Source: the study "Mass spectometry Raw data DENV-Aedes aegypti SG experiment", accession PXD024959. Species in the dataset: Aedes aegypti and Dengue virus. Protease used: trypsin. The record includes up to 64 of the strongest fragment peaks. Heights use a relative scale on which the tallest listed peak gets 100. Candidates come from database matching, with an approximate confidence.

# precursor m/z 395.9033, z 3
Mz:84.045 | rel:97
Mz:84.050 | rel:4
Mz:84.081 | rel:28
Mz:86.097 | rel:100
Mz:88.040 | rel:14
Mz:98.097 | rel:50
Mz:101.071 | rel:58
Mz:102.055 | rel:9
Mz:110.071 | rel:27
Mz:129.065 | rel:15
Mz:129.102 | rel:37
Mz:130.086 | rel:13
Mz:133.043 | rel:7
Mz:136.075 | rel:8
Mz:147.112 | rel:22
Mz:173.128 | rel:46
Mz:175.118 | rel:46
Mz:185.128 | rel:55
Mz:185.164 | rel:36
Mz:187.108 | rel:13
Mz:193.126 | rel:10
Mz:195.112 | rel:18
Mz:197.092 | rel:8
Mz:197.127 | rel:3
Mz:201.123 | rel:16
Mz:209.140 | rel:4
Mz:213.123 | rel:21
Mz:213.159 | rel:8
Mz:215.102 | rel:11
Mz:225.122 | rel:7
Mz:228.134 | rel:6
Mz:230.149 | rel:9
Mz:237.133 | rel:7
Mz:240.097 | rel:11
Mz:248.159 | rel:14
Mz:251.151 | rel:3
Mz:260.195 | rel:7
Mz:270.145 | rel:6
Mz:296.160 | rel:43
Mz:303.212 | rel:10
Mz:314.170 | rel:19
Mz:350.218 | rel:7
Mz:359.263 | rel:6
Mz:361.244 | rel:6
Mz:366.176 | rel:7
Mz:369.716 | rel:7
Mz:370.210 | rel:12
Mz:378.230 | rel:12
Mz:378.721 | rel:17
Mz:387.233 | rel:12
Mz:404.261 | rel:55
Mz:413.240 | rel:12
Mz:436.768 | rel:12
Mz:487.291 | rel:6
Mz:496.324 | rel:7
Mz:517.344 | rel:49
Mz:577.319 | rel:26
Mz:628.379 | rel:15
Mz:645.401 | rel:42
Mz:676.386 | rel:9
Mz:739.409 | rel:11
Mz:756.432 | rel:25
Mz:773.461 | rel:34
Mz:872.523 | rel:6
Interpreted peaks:
* 84.05 = immonium Q-NH3
* 84.08 = immonium K-NH3
* 86.10 = immonium L/I
* 98.10 = a1
* 101.07 = immonium Q
* 173.13 = internal TV-CO
* 175.12 = y1
* 185.13 = a2
* 195.11 = b2-H2O
* 201.12 = internal TV
* 213.12 = b2
* 228.13 = internal VQ
* 230.15 = internal TK
* 296.16 = b3-H2O
* 303.21 = y2
* 314.17 = b3
* 370.21 = internal QQL
* 378.23 = y6-H2O++
* 378.72 = y6-NH3++
* 387.23 = y6++
* 404.26 = y3
* 413.24 = b4
* 436.77 = y7++
* 487.29 = y8++
* 517.34 = y4
* 628.38 = y5-NH3
* 645.40 = y5
* 756.43 = y6-NH3
* 773.46 = y6
* 872.52 = y7
Suggested sequence: [Delta:H(2)C(2)]-VSTVQQLTKR
Confidence in the match: probable, 85%
Competing matches: none of these, unlikely, 15%
PTMs: an acetaldehyde adduct on the N-terminus; Theoretical neutral mass: 1184.6877 Da; Precursor mass error: +0.3 ppm; Share of listed intensity explained: 70%; Precursor neutral mass: 1184.688 Da; Order taken from the database: V1-S2